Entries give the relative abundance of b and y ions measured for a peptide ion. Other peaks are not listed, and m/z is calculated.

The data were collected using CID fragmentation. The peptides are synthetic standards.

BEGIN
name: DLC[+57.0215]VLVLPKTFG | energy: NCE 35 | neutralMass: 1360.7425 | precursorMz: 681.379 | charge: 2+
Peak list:
223.11 = 3 y_2
229.12 = 1 b_2
324.16 = 1 y_3
381.23 = 1 y_7^2
389.15 = 11 b_3
452.25 = 2 y_4
487.31 = 1 y_9^2
488.22 = 18 b_4
519.80 = 1 b_9^2
549.30 = 100 y_5
567.32 = 9 y_10^2
570.33 = 4 b_10^2
601.30 = 34 b_5
623.87 = 1 y_11^2
643.86 = 16 b_11^2
662.39 = 60 y_6
700.37 = 40 b_6
761.46 = 42 y_7
813.45 = 72 b_7
874.54 = 40 y_8
910.51 = 2 b_8
973.61 = 7 y_9
1038.60 = 1 b_9
1133.64 = 1 y_10
1139.65 = 11 b_10
1246.72 = 1 y_11
1286.72 = 1 b_11
END

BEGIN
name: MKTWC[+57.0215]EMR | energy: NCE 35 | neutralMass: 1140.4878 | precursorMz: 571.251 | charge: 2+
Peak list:
175.12 = 2 y_1
260.14 = 24 b_2
274.14 = 1 b_4^2
298.12 = 6 y_4^2
306.16 = 18 y_2
354.15 = 1 b_5^2
361.19 = 7 b_3
391.16 = 1 y_5^2
418.68 = 1 b_6^2
435.20 = 4 y_3
484.20 = 6 b_7^2
505.73 = 14 y_7^2
547.27 = 6 b_4
595.23 = 13 y_4
707.30 = 1 b_5
781.31 = 35 y_5
836.34 = 15 b_6
882.36 = 100 y_6
967.38 = 4 b_7
1010.45 = 3 y_7
END

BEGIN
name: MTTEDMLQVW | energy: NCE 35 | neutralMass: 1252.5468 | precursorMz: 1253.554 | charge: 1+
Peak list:
432.22 = 1 y_3
545.31 = 4 y_4
578.21 = 4 b_5
676.35 = 2 y_5
709.25 = 3 b_6
822.34 = 7 b_7
920.42 = 4 y_7
950.40 = 25 b_8
1021.47 = 3 y_8
1049.46 = 100 b_9
END

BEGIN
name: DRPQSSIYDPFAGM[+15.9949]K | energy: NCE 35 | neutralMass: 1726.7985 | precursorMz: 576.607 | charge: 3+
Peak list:
185.10 = 1 b_3^2
249.13 = 2 b_4^2
272.14 = 5 b_2
285.14 = 1 y_5^2
292.64 = 1 b_5^2
294.15 = 1 y_2
333.67 = 46 y_6^2
336.16 = 4 b_6^2
351.17 = 5 y_3
391.18 = 21 y_7^2
392.70 = 21 b_7^2
422.21 = 8 y_4
472.71 = 52 y_8^2
474.23 = 45 b_8^2
497.25 = 9 b_4
529.25 = 7 y_9^2
531.75 = 83 b_9^2
569.28 = 10 y_5
580.27 = 1 b_10^2
584.28 = 2 b_5
616.29 = 2 y_11^2
666.33 = 100 y_6
671.31 = 16 b_6
680.32 = 5 y_12^2
689.33 = 13 b_12^2
717.84 = 2 b_13^2
781.35 = 46 y_7
784.39 = 47 b_7
791.35 = 21 b_14^2
944.42 = 51 y_8
947.46 = 7 b_8
1057.50 = 4 y_9
1062.49 = 14 b_9
1144.53 = 1 y_10
1359.62 = 1 y_12
END

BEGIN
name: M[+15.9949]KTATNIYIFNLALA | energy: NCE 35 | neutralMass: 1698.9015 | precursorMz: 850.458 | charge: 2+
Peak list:
274.18 = 1 y_3
276.14 = 2 b_2
377.19 = 1 b_3
387.26 = 2 y_4
448.22 = 2 b_4
470.23 = 1 b_8^2
501.30 = 4 y_5
526.78 = 1 b_9^2
549.27 = 3 b_5
600.31 = 2 b_10^2
648.37 = 14 y_6
657.33 = 8 b_11^2
663.31 = 6 b_6
713.87 = 23 b_12^2
749.39 = 85 b_13^2
761.46 = 11 y_7
776.40 = 33 b_7
805.93 = 100 b_14^2
924.52 = 12 y_8
939.46 = 16 b_8
1037.60 = 2 y_9
1052.54 = 33 b_9
1151.65 = 2 y_10
1199.61 = 12 b_10
1252.69 = 2 y_11
1313.66 = 5 b_11
1323.73 = 1 y_12
1424.78 = 1 y_13
1426.74 = 4 b_12
1497.78 = 4 b_13
1552.87 = 1 y_14
1610.86 = 1 b_14
END

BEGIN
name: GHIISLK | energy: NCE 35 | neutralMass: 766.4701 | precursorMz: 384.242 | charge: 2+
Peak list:
147.11 = 9 y_1
195.09 = 65 b_2
211.13 = 1 b_4^2
260.20 = 3 y_2
287.20 = 1 y_5^2
308.17 = 31 b_3
311.19 = 1 b_6^2
347.23 = 13 y_3
355.73 = 17 y_6^2
421.26 = 6 b_4
460.31 = 40 y_4
508.29 = 5 b_5
573.40 = 100 y_5
621.37 = 11 b_6
710.46 = 1 y_6
END

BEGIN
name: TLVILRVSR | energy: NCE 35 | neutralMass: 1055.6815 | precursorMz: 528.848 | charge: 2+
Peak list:
175.12 = 42 y_1
215.14 = 75 b_2
259.16 = 3 y_4^2
262.15 = 12 y_2
314.21 = 45 b_3
315.71 = 9 y_5^2
348.74 = 3 b_6^2
361.22 = 30 y_3
372.25 = 19 y_6^2
398.28 = 2 b_7^2
421.78 = 66 y_7^2
427.29 = 20 b_4
478.32 = 20 y_8^2
517.32 = 32 y_4
540.38 = 2 b_5
630.40 = 22 y_5
696.48 = 24 b_6
743.49 = 34 y_6
795.55 = 10 b_7
842.56 = 21 y_7
882.58 = 100 b_8
END

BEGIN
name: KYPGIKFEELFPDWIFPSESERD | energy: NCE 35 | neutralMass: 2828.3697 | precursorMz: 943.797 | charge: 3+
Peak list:
280.17 = 1 b_5^2
290.15 = 1 y_2
292.17 = 3 b_2
318.14 = 1 y_5^2
344.21 = 1 b_6^2
389.22 = 1 b_3
410.18 = 3 y_7^2
419.19 = 1 y_3
446.24 = 1 b_4
482.27 = 1 b_8^2
483.71 = 7 y_8^2
506.22 = 5 y_4
540.25 = 1 y_9^2
559.32 = 6 b_5
603.33 = 1 b_10^2
633.29 = 1 y_10^2
635.26 = 2 y_5
676.87 = 10 b_11^2
687.42 = 2 b_6
722.30 = 6 y_6
725.39 = 3 b_12^2
739.33 = 21 y_12^2
782.91 = 18 b_13^2
812.87 = 12 y_13^2
819.35 = 100 y_7
834.49 = 2 b_7
869.41 = 3 y_14^2
875.95 = 26 b_14^2
932.49 = 27 b_15^2
933.93 = 9 y_15^2
963.53 = 1 b_8
966.42 = 86 y_8
998.45 = 4 y_16^2
1006.02 = 79 b_16^2
1054.55 = 3 b_17^2
1071.99 = 1 y_17^2
1079.50 = 23 y_9
1092.57 = 2 b_9
1098.06 = 1 b_18^2
1136.03 = 4 y_18^2
1162.59 = 5 b_19^2
1192.58 = 2 y_19^2
1205.66 = 6 b_10
1221.09 = 1 y_20^2
1265.58 = 13 y_10
1269.61 = 50 y_21^2
1270.62 = 32 b_21^2
1348.67 = 1 b_22^2
1351.14 = 14 y_22^2
1352.72 = 39 b_11
1380.61 = 4 y_11
1449.78 = 1 b_12
1477.66 = 23 y_12
1564.80 = 1 b_13
1624.73 = 2 y_13
1737.81 = 1 y_14
1750.88 = 1 b_14
1863.97 = 1 b_15
1866.85 = 1 y_15
1995.90 = 1 y_16
END

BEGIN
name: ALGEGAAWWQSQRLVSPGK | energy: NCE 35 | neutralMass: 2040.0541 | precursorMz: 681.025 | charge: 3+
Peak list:
204.13 = 1 y_2
242.15 = 1 b_3
244.15 = 1 y_5^2
301.19 = 1 y_3
371.19 = 2 b_4
388.22 = 1 y_4
428.21 = 1 b_5
442.77 = 1 y_8^2
486.29 = 1 y_9^2
487.29 = 3 y_5
499.25 = 1 b_6
550.31 = 3 y_10^2
570.29 = 2 b_7
600.37 = 1 y_6
643.35 = 14 y_11^2
721.35 = 1 b_13^2
736.39 = 9 y_12^2
756.37 = 2 b_8
756.47 = 2 y_7
771.91 = 13 y_13^2
777.89 = 1 b_14^2
807.43 = 2 y_14^2
827.43 = 1 b_15^2
835.94 = 26 y_15^2
870.94 = 1 b_16^2
884.53 = 1 y_8
900.46 = 6 y_16^2
928.97 = 100 y_17^2
942.45 = 1 b_9
947.98 = 2 b_18^2
971.56 = 1 y_9
985.52 = 1 y_18^2
1070.51 = 1 b_10
1099.62 = 1 y_10
1157.54 = 1 b_11
1285.60 = 1 b_12
1285.70 = 1 y_11
1471.78 = 1 y_12
END

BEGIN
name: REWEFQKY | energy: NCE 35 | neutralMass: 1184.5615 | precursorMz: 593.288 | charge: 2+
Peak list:
182.08 = 24 y_1
286.15 = 3 b_2
293.16 = 7 y_4^2
301.14 = 1 b_4^2
310.18 = 50 y_2
374.67 = 1 b_5^2
438.23 = 8 y_3
472.23 = 19 b_3
502.75 = 95 b_7^2
515.24 = 3 y_7^2
601.27 = 30 b_4
714.35 = 1 y_5
748.34 = 35 b_5
876.40 = 100 b_6
900.43 = 2 y_6
1004.49 = 32 b_7
1029.47 = 3 y_7
END

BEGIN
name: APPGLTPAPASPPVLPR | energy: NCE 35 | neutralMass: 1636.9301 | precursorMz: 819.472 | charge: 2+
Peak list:
266.15 = 1 b_3
272.17 = 2 y_2
323.17 = 1 b_4
385.26 = 2 y_3
436.26 = 9 b_5
467.28 = 1 y_9^2
484.32 = 1 y_4
502.80 = 1 y_10^2
537.30 = 26 b_6
551.32 = 1 y_11^2
581.38 = 1 y_5
601.85 = 2 y_12^2
634.36 = 1 b_7
678.43 = 14 y_6
705.39 = 11 b_8
735.43 = 28 y_15^2
765.46 = 4 y_7
783.95 = 36 y_16^2
802.45 = 1 b_9
836.50 = 1 y_8
873.48 = 2 b_10
933.55 = 22 y_9
960.51 = 7 b_11
1004.59 = 3 y_10
1057.57 = 1 b_12
1101.64 = 100 y_11
1154.62 = 1 b_13
1202.69 = 25 y_12
1253.69 = 2 b_14
1315.77 = 2 y_13
1366.77 = 3 b_15
1372.79 = 2 y_14
1463.83 = 1 b_16
1469.85 = 18 y_15
1566.90 = 1 y_16
END

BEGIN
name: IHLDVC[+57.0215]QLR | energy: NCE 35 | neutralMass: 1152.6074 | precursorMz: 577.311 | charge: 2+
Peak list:
175.12 = 1 y_1
251.15 = 41 b_2
288.20 = 2 y_2
288.65 = 2 y_4^2
338.18 = 1 y_5^2
364.23 = 21 b_3
369.68 = 1 b_6^2
416.26 = 2 y_3
452.24 = 1 y_7^2
479.26 = 7 b_4
490.26 = 1 b_8^2
520.77 = 57 y_8^2
578.33 = 1 b_5
675.36 = 12 y_5
738.36 = 1 b_6
790.39 = 39 y_6
866.42 = 2 b_7
903.47 = 100 y_7
979.50 = 3 b_8
1040.53 = 1 y_8
END

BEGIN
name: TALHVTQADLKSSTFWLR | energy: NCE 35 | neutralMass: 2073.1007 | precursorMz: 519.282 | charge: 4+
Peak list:
173.09 = 5 b_2
175.12 = 2 y_1
212.12 = 1 b_4^2
237.64 = 6 y_3^2
286.18 = 1 b_3
288.20 = 13 y_2
311.18 = 11 y_4^2
312.18 = 4 b_6^2
342.19 = 2 y_8^3
376.21 = 8 b_7^2
405.22 = 2 y_6^2
411.73 = 7 b_8^2
418.23 = 1 y_10^3
422.57 = 1 b_12^3
423.24 = 3 b_4
441.91 = 3 y_11^3
448.73 = 2 y_7^2
451.58 = 3 b_13^3
469.24 = 11 b_9^2
474.28 = 55 y_3
485.26 = 8 b_14^3
512.78 = 4 y_8^2
522.30 = 1 b_5
525.78 = 1 b_10^2
534.28 = 4 b_15^3
551.30 = 6 y_14^3
569.32 = 27 y_9^2
589.83 = 12 b_11^2
596.31 = 8 b_16^3
621.35 = 13 y_4
623.35 = 8 b_6
626.84 = 25 y_10^2
633.35 = 3 b_12^2
634.68 = 100 y_16^3
658.36 = 15 y_17^3
662.36 = 31 y_11^2
676.86 = 2 b_13^2
726.39 = 4 y_12^2
727.39 = 44 b_14^2
751.41 = 4 b_7
776.91 = 3 y_13^2
800.92 = 16 b_15^2
809.43 = 2 y_6
822.45 = 2 b_8
826.44 = 5 y_14^2
893.96 = 1 b_16^2
896.46 = 2 y_7
937.47 = 1 b_9
1024.56 = 1 y_8
1050.56 = 4 b_10
1178.65 = 1 b_11
END